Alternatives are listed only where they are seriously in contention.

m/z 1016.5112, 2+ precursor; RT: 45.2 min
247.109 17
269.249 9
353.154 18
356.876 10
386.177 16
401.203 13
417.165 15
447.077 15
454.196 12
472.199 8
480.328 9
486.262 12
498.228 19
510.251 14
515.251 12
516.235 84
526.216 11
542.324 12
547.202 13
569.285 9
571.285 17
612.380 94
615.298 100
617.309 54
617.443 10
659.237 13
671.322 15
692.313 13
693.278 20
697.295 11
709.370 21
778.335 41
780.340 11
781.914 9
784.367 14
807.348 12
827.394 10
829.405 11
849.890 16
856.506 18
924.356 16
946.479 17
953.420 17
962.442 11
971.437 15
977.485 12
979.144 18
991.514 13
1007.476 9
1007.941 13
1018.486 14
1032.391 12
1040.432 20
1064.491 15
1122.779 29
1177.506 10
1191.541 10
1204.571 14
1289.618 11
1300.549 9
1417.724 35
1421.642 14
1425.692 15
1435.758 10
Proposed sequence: TAVEDVPEGDYMLPLGVAR [90%]
Modified residues: none | Chemical formula: C89H142N22O30S | Cleavages seen: 5 of 18 | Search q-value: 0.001 | From protein: 3-methyl-2-oxobutanoate dehydrogenase (2-methylpropanoyl-transferring) (CHLRE_06g311050v5, A0A2K3DRM7) | Position in protein: 227-245 | Species: Chlamydomonas reinhardtii | Residues the ladder does not order: T1-E4, P7-Y11, M12-L13, P14-R19
Peak identities: b6 at 615.298, y6 at 612.380, b5 at 516.235, y13 at 1417.724, y13^2 at 709.370, b5-H2O at 498.228, y8 at 856.506, b4 at 401.203

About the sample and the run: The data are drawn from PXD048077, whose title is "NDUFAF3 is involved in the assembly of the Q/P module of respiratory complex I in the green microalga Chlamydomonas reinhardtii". The material is from Chlamydomonas reinhardtii. Sample conditions: material: purified mitochondria; extract: immunoprecipitation eluate. The protease used was trypsin. MS instrument: Q Exactive.